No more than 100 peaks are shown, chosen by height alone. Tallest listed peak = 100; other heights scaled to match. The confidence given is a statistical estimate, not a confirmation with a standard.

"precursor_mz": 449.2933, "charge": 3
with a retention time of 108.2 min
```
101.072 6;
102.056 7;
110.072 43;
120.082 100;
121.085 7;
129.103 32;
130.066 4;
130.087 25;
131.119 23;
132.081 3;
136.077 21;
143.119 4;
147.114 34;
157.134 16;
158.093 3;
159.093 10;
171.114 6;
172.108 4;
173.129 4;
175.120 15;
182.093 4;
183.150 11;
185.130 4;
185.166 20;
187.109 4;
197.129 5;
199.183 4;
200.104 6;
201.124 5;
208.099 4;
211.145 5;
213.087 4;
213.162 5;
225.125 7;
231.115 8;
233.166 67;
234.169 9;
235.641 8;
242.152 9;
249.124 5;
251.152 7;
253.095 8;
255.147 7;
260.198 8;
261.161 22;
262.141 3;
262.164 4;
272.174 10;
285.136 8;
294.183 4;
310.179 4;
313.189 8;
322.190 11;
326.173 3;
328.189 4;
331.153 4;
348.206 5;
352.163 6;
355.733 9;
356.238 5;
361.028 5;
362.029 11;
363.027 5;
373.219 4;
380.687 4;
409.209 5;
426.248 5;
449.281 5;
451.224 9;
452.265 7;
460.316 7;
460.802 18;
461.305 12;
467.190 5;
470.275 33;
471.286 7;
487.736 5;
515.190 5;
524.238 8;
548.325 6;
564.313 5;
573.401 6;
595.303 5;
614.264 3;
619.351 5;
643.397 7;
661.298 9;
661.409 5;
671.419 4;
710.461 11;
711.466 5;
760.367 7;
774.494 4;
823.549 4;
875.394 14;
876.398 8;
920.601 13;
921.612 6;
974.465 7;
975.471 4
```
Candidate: LQALPLHLSIIK
ID confidence: 0.99
PTMs: none
Elemental formula: C64H112N16O15
Calculated monoisotopic mass: 1344.8493 Da
Matched intensity: 28%
Bonds covered: 9 of 11
Measured neutral mass: 1344.858 Da
Order not fixed by the main ion series: L1-Q2, S9-I10
Marked peaks: 110.072 is immonium H, 147.114 is y1, 129.103 is y1-H2O, 130.087 is y1-NH3, 460.802 is y8++, 920.601 is y8, 461.305 is y8++ iso1, 710.461 is y6, 355.733 is y6++, 242.152 is b2, 260.198 is y2, 313.189 is b3, 225.125 is b2-NH3, 460.316 is y4, 101.072 is immonium Q, 548.325 is int(PLHLS), 573.401 is y5, 921.612 is y8 iso1, 348.206 is int(PLH), 711.466 is y6 iso1, 661.409 is int(PLHLSI), 356.238 is y6++ iso1, 823.549 is y7

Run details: The sample was obtained from Candida albicans. Recorded for this sample: material: isolated mitochondria; extract: FASP trypsin digest. The protein sample was treated with trypsin for digestion. How were the spectra acquired? On LTQ Orbitrap Elite, using HCD.